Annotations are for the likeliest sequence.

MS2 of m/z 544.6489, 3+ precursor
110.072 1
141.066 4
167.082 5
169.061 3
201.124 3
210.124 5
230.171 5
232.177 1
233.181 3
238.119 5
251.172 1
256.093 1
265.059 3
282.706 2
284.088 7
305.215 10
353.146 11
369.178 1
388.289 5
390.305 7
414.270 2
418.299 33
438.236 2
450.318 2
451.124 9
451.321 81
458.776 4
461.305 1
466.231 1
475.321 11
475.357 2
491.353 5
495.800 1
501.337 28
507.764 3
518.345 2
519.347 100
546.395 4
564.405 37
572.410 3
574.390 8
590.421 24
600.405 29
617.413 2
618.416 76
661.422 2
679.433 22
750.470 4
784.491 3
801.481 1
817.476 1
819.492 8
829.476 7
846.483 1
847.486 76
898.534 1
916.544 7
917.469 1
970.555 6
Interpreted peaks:
451.32 y1 +K(tmtpro)
564.41 y2 +L
282.71 y2 2+
679.43 y3 +D
750.47 y4 +A
917.47 y5 +S(ph)
507.76 y6 2+ +P
418.30 b1 +(tmtpro)-L
519.35 b2 +T
618.42 b3 +V
546.40 y2-H2O
661.42 y3-H2O
819.49 y5-H3PO4
916.54 y6-H3PO4
458.78 y6-H3PO4 2+
501.34 b2-H2O
600.41 b3-H2O
784.49 b5-H3PO4
970.56 b7-H3PO4
390.31 a1
491.35 a2
590.42 a3
201.12 int(TV)
265.06 int(PS(ph))
451.12 int(PS(ph)AD)
305.22 whole tag
Ranked matches:
  (tmtpro)-LTVPS(ph)ADLK(tmtpro), almost certain
Chemical formula: C58[13C]14H125N12[15N]4O23P; Monoisotopic mass: 1630.9192 Da; Explained intensity: 73%; Bonds covered: 8 of 8; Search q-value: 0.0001; Source protein: Sodium- and chloride-dependent GABA transporter 3 (Slc6a11, P31650); Protein positions: 582-590; Protein's organism: Mus musculus; Residues the ladder does not order: none

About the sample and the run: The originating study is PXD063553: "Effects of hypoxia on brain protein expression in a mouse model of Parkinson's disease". Taxon: Mus musculus. The sample: strain: C57BL/6J; material: substantia nigra; extract: phosphopeptide enrichment (Fe-NTA); method: TMTpro multiplex, Orbitrap LC-MS/MS; mixed conditions: alpha-synuclein monomer or preformed fibril injection, normoxia (21% oxygen) or hypoxia (11% oxygen). Proteolysis: trypsin. Method used for fragmentation: HCD.